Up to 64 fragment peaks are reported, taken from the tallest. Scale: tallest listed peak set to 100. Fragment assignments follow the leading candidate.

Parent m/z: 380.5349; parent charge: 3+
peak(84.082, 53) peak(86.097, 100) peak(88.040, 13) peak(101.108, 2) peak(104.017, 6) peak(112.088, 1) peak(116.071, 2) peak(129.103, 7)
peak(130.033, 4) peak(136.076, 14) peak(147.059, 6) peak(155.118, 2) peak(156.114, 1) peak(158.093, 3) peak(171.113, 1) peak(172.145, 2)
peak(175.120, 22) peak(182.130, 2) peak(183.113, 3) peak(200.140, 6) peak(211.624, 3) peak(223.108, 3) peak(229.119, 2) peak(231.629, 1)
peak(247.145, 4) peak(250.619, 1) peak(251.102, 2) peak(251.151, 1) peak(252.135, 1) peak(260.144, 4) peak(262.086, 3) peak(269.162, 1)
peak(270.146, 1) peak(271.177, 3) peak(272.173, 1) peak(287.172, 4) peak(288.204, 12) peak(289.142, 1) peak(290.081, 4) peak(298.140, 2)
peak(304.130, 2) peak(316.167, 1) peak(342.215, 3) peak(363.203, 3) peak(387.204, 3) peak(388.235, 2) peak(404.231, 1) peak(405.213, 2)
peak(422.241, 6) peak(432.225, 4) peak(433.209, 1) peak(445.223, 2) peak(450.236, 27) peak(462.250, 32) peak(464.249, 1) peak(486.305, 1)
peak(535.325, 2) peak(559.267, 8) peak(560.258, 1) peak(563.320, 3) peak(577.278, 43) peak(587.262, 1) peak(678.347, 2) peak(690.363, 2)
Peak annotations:
175.120,y(1)
288.204,y(2)
462.250,y(3)
231.629,y(3)^2
577.278,y(4)
289.142,y(4)^2
690.363,y(5)
200.140,b(2)
287.172,b(3)
450.236,b(4)
563.320,b(5)
678.347,b(6)
158.093,y(1)-NH3
271.177,y(2)-NH3
445.223,y(3)-NH3
559.267,y(4)-H2O
182.130,b(2)-H2O
183.113,b(2)-NH3
269.162,b(3)-H2O
270.146,b(3)-NH3
432.225,b(4)-H2O
433.209,b(4)-NH3
101.108,a(1)
172.145,a(2)
422.241,a(4)
535.325,a(5)
223.108,internal-SY-CO
229.119,internal-LD
251.102,internal-SY
262.086,internal-DC[Propionamide]-CO
290.081,internal-DC[Propionamide]
84.082,K-NH3 immonium
86.097,L/I immonium
88.040,D immonium
112.088,R-NH3 immonium
136.076,Y immonium
Matches:
#1 KASYLDC[Propionamide]IR (prob. 90%)
Mods: propionamide on C7
Formula: C49H82N14O15S
Precursor mass error: +2.1 ppm
Intensity explained: 85%
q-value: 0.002
Species: Homo sapiens

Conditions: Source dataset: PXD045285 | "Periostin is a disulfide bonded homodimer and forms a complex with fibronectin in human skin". The sample was obtained from Homo sapiens. The sample: material: pulmonary fibroblasts; fraction: gel band 7; extract: silver-stained gel band, in-gel tryptic digest. Cleavage enzyme: trypsin. The measurements used Orbitrap Eclipse as the mass spectrometer and HCD for fragmentation.